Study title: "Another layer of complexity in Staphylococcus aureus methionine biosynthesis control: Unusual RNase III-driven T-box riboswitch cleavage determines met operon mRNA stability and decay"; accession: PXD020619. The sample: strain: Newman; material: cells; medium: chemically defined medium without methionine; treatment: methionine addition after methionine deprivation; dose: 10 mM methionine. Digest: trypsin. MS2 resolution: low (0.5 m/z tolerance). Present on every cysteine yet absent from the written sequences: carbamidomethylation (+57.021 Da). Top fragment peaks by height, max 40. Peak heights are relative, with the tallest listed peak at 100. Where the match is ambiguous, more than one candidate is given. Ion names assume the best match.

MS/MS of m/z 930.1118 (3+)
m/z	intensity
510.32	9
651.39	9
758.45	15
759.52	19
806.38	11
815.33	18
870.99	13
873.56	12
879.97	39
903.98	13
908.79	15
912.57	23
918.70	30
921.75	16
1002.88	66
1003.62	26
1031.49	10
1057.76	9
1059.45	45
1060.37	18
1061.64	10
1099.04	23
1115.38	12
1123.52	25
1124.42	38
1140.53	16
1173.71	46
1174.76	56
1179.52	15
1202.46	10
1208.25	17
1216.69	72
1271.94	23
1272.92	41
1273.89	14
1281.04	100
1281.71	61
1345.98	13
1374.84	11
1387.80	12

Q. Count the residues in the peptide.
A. The peptide is 24 residues long.

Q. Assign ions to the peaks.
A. 510.32 [y4] | 758.45 [y6] | 815.33 [y14^2] | 873.56 [y7] | 912.57 [y8-H2O] | 1002.88 [y17^2] | 1003.62 [a9] | 1031.49 [b9] | 1057.76 [b19-H2O^2] | 1059.45 [y9 or y18^2] | 1123.52 [y19^2] | 1140.53 [b20^2] | 1173.71 [y10] | 1272.92 [y11] | 1273.89 [y11 isotope] | 1281.04 [y22^2] | 1387.80 [y12]

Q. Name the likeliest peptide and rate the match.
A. VEEGQEIFVEKLDVNEGDTFTFDK (prob. 99%)

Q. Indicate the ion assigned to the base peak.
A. m/z 1281.04 = y22^2; the last 22 residues (EGQEIFVEKLDVNEGDTFTFDK), charge 2+.

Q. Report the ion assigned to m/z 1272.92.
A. Identity of m/z 1272.92: y11 - the last 11 residues (VNEGDTFTFDK), charge 1+.

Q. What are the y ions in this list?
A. y4, y6, y7, y10, y11, y12, y14, y17, y19 and y22.